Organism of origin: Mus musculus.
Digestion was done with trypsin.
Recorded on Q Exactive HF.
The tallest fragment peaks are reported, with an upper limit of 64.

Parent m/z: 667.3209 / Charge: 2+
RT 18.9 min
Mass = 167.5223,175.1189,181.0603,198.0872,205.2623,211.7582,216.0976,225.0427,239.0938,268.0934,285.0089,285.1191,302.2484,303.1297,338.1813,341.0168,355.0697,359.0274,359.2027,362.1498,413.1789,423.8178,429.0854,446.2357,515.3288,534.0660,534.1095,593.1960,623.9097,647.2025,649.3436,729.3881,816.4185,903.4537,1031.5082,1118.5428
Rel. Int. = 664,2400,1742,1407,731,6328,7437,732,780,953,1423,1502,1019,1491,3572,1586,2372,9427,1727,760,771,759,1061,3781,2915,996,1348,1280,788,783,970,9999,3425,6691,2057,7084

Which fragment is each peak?
175.1189 -> y1 | 359.2027 -> y3 | 446.2357 -> y4 | 729.3881 -> y7 | 816.4185 -> y8 | 903.4537 -> y9 | 1031.5082 -> y10 | 1118.5428 -> y11 | 216.0976 -> b2 | 303.1297 -> b3 | 198.0872 -> b2-H2O | 285.1191 -> b3-H2O | 413.1789 -> b4-H2O

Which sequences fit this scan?
SQSQSSPSVSPSR (confidence 99%)

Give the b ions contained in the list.
b2 and b3.

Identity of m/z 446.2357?
m/z 446.2357 is y4: the last 4 residues (SPSR), charge 1+.

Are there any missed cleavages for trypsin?
No site was missed.